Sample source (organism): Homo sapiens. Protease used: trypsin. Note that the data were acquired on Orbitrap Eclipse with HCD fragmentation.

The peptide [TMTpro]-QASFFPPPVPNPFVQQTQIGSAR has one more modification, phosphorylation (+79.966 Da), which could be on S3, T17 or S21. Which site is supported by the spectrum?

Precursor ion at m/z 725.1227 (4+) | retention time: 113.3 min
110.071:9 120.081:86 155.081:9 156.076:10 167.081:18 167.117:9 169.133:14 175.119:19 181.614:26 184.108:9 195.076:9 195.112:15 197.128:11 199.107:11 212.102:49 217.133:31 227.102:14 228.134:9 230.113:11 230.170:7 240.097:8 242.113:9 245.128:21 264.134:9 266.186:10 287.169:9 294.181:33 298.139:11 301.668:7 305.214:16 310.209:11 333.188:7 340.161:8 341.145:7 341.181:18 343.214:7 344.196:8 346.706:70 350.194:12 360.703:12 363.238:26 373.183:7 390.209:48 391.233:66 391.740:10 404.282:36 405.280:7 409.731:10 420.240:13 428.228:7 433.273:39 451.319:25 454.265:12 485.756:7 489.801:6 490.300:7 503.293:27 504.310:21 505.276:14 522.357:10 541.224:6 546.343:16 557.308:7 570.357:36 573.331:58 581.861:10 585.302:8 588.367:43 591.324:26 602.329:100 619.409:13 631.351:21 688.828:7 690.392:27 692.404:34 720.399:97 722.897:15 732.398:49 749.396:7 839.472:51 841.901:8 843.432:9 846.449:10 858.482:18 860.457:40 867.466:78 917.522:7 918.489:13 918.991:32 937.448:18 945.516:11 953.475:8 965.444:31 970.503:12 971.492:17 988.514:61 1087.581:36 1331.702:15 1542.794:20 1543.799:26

The ions y7 at 732.398, y8 at 860.457 and y9 at 988.514 fit S3 and not T17. The site that agrees with y4 at 390.209, y7 at 732.398 and y9 at 988.514 is S3 and not S21. [TMTpro]-QAS[Phospho]FFPPPVPNPFVQQTQIGSAR, modified at S3.

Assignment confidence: almost certain, 99%
Assigned peaks: 120.081 immonium F, 175.119 y1, 294.181 internal PPV, 305.214 whole tag, 333.188 y3, 344.196 internal PFV, 373.183 y4-NH3, 390.209 y4, 391.233 internal PPPV, 405.280 a1, 433.273 b1, 485.756 y9-H2O^2+, 503.293 y5, 504.310 b2, 505.276 internal PPVPN, 573.331 b3-H3PO4, 602.329 internal PPPVPN, 631.351 y6, 720.399 b4-H3PO4, 732.398 y7, 843.432 y8-NH3, 860.457 y8, 867.466 b5-H3PO4, 918.489 y17^2+, 937.448 a5, 965.444 b5, 970.503 y9-H2O, 971.492 y9-NH3, 988.514 y9, 1087.581 y10, 1331.702 y12, 1542.794 y14, 1543.799 y14 isotope